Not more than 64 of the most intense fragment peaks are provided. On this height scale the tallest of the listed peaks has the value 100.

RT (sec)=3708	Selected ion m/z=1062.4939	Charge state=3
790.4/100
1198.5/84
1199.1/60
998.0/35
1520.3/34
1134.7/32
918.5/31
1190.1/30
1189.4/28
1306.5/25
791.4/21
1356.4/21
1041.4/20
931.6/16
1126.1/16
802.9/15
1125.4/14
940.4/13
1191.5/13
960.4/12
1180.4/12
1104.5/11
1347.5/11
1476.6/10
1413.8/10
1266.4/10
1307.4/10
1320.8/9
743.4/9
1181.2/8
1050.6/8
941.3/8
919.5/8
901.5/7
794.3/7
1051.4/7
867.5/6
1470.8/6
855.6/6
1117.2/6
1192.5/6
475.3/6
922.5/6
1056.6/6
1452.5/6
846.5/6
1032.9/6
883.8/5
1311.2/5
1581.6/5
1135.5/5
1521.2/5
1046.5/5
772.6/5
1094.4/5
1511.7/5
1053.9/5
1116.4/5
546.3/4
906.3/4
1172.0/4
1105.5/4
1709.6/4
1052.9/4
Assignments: y(5)+ = 546.3 | y(7)+ +PF = 790.4 | y(8)+ +Q = 918.5 | y(9)+ +W = 1104.5 | y(10)+ +S = 1191.5 | y(11)+ +D = 1306.5 | y(13)+ +GI = 1476.6 | y(15)++ +GA = 802.9 | y(16)++ +E = 867.5 | y(18)++ +SV = 960.4 | y(20)++ +TA = 1046.5 | b(8)+ = 794.3 | b(12)+ = 1094.4 | b(14)+ +TA = 1266.4 | b(16)+ +SV = 1452.5 | b(17)+ +E = 1581.6 | b(19)+ +GA = 1709.6 | b(20)++ +G = 883.8 | b(21)++ +I = 940.4 | b(22)++ +D = 998.0 | b(23)++ +S = 1041.4 | b(24)++ +W = 1134.7 | b(25)++ +Q = 1198.5 | b(27)++ +PF = 1320.8 | b(28)++ +A = 1356.4 | b(29)++ +D = 1413.8 | b(30)++ +N = 1470.8 | b(31)++ +V = 1520.3 | y(8)-NH3+ = 901.5 | b(19)-H2O++ = 846.5 | b(21)-H2O++ = 931.6 | b(24)-H2O++ = 1125.4 | b(25)-H2O++ = 1189.4 | b(28)-NH3++ or b(28)-H2O++ = 1347.5 | parent-H2O+++ = 1056.6 | y(8)+ isotope = 919.5 | y(9)+ isotope = 1105.5 | y(10)+ isotope = 1192.5 | y(11)+ isotope = 1307.4
Best candidate: KTDTSSSSGGGETASVEGAGIDSWQPFADNVK
Match probability: 99%
Modified residues: none | Formula: C133H205N37O54 | Precursor error: +5.2 ppm | Protein match: Putative aldouronate transport system substrate-binding protein (SAMN02745229_03075, A0A1M6B2Y1) | Species: Butyrivibrio fibrisolvens | Neutral mass: 3184.460 Da | Residues whose order the peaks leave open: K1-S8, G9-E12, T13-A14, S15-V16, G18-A19, P26-F27

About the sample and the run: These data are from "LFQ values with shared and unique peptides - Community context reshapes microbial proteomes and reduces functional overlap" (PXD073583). Sample conditions: medium: YCFA medium. Digestion was done with trypsin. Precursor fragmentation: CID. Fragments were measured at unit resolution, so match them within 0.5 m/z.